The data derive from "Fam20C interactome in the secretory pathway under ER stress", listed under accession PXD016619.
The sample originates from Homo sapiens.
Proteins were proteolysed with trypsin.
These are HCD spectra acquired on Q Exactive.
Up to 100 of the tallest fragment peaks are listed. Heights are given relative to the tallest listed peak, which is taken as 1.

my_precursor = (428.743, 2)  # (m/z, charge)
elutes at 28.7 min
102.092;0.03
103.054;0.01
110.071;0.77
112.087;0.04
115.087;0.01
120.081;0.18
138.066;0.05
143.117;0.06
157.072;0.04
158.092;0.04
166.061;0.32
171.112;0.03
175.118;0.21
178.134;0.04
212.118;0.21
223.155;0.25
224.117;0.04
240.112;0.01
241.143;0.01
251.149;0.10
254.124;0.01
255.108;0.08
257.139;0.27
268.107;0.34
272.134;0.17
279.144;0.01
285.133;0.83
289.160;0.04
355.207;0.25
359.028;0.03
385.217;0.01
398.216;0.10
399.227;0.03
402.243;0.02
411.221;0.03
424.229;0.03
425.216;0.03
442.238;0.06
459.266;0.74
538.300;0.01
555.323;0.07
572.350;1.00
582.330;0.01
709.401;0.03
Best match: FHIGINR
Estimated probability: 0.95
Other candidates: n/a
Modified residues: none | Molecular formula: C39H61N13O9 | Calculated monoisotopic mass: 855.4715 Da | Explained intensity: 79% | Neutral mass: 855.471 Da | Order not fixed by the main ion series: none
Assignments:
110.071  Imm-H
112.087  Imm-R-NH3
120.081  Imm-F
143.117  internal IG-CO
158.092  y1-NH3
171.112  internal IG
175.118  y1
223.155  internal HI-CO
251.149  internal HI
257.139  a2
272.134  y2-NH3
285.133  b2
289.160  y2
355.207  y6++
385.217  y3-NH3
398.216  b3
402.243  y3
442.238  y4-NH3
459.266  y4
555.323  y5-NH3
572.350  y5
709.401  y6